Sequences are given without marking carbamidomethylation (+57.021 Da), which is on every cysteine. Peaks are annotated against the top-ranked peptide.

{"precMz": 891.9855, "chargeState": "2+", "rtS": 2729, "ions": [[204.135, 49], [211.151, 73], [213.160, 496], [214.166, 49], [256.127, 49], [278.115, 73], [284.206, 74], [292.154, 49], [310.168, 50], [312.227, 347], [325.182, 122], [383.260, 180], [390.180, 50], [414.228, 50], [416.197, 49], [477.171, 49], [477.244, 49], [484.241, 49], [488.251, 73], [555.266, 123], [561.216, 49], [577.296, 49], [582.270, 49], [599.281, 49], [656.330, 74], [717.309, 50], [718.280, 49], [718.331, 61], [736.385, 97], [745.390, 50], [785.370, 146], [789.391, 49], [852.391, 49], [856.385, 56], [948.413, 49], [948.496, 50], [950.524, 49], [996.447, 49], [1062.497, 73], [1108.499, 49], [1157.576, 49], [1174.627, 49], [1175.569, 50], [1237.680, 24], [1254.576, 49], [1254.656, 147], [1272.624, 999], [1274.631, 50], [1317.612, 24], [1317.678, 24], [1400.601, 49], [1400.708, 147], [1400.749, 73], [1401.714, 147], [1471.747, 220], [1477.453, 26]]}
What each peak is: y4 at 484.241, y5 +A at 555.266, y6 +T at 656.330, y7 +E at 785.370, y8 +Y at 948.413, y10 +LN at 1175.569, y11 +P at 1272.624, y12 +K at 1400.708, y13 +A at 1471.747, y13^2+ at 736.385, b2 +LV at 213.160, b3 +V at 312.227, b4 +A at 383.260, y11-H2O at 1254.576, int NY at 278.115, int PLNY at 488.251, y12 isotope at 1401.714
ID: LVVAKPLNYETASSYK (prob. 99%)
Modified residues: none; Chemical formula: C82H131N19O25; Theoretical neutral mass: 1781.9564 Da; Mass error: +0.1 ppm; Cleavages seen: 10 of 15

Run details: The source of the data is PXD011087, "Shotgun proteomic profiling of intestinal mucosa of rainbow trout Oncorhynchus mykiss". Source organism: Oncorhynchus mykiss. Experimental condition: material: posterior intestinal mucosa; treatment: mock exposure (sterile tryptic soya broth); time: 3 days post exposure; extract: FASP tryptic digest. Protein digestion was performed with trypsin. Instrument of acquisition: TripleTOF 5600.